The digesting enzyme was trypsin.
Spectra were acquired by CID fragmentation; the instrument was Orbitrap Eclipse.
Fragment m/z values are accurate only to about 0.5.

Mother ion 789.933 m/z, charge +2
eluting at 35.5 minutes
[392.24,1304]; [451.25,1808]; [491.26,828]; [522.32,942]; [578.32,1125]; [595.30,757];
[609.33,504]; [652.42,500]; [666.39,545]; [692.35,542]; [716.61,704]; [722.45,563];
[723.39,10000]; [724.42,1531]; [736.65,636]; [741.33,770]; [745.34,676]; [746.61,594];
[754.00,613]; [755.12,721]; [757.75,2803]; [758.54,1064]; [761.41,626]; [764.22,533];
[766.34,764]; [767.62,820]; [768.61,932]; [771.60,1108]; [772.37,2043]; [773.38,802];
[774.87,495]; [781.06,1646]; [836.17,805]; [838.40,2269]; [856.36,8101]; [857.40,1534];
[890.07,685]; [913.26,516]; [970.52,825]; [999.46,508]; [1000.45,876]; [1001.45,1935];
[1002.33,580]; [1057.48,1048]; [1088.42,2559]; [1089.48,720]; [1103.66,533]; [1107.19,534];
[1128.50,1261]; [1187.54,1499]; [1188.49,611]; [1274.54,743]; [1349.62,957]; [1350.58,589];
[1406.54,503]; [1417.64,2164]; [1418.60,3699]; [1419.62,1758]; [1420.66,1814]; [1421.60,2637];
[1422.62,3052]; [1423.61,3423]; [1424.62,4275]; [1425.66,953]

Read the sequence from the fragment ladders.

The neutral mass calculated from the precursor m/z 789.933 and charge 2+ is 1577.851 Da.

Reading the y ions from the C-terminus, with water plus a proton (19.018) as the start:
y1 451.25: +432.23 = K(+304.21)
y2 522.32: +71.07 = A
y3 609.33: +87.01 = S
y4 666.39: +57.06 = G
y5 723.39: +57.00 = G
y7 1001.45: +278.06 = a gap that may be D + Y, or F + M, or M + M(+15.99) (this step gives no order)
y8 1088.42: +86.97 = S
y9 1187.54: +99.12 = V
From the last y ion to the whole peptide (MH+): 391.32 = S with the terminal +304.21

b series, N-terminal residue first, counted from a proton (1.007):
b1 392.24: +391.23 = S with the terminal +304.21
b2 491.26: +99.02 = V
b3 578.32: +87.06 = S
b4 741.33: +163.01 = Y
b5 856.36: +115.03 = D
b6 913.26: +56.90 = G
b7 970.52: +57.26 = G
b8 1057.48: +86.96 = S
b9 1128.50: +71.02 = A
The gap from the last b ion to the whole peptide (MH+, less water) is 432.35, which corresponds to K(+304.21)

Calculated mass 1577.855 Da; matched peptide [TMTpro]-SVSYDGGSAK[TMTpro].

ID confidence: confident
Fragment ions: y5 (723.39), b5 (856.36), y8 (1088.42), y6 or b5-H2O (838.40), y7 (1001.45), y1 (451.25), prec-H2O++ (781.06), b5 isotope (857.40), y5 isotope (724.42), y9 (1187.54), b1 (392.24), b9 (1128.50), b3 (578.32), b8 (1057.48), y2 (522.32), b2 (491.26), b7 (970.52), b4 (741.33), y8 isotope (1089.48), y9 isotope (1188.49), y7 isotope (1002.33), y4 (666.39), b6 (913.26), y3 (609.33)